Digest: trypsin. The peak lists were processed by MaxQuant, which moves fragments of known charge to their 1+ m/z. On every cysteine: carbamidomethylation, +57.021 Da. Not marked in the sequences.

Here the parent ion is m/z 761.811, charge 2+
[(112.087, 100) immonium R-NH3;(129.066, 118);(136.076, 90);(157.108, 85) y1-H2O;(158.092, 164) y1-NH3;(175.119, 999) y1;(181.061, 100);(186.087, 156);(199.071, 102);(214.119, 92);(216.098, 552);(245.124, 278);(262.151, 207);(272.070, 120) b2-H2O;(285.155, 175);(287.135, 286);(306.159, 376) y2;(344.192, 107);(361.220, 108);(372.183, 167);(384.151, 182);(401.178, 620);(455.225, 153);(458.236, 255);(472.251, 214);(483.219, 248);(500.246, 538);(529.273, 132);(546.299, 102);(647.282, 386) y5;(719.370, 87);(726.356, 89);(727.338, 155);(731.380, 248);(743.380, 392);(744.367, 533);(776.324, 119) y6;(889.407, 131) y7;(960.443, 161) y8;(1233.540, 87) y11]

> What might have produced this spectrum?
ECGSEALEPEDMR
Match confidence: 0.99

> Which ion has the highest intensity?
Identity of m/z 175.119: y1 - the last residue (R), charge 1+.

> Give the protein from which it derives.
5'-3' exoribonuclease 1 (LOC118281725, A0A9R0F1X0, Spodoptera frugiperda), residues 1048 to 1060 (shared; other genes: 1).

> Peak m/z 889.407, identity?
m/z 889.407, ion y7, the last 7 residues (LEPEDMR), charge 1+.

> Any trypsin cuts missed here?
Count: 0.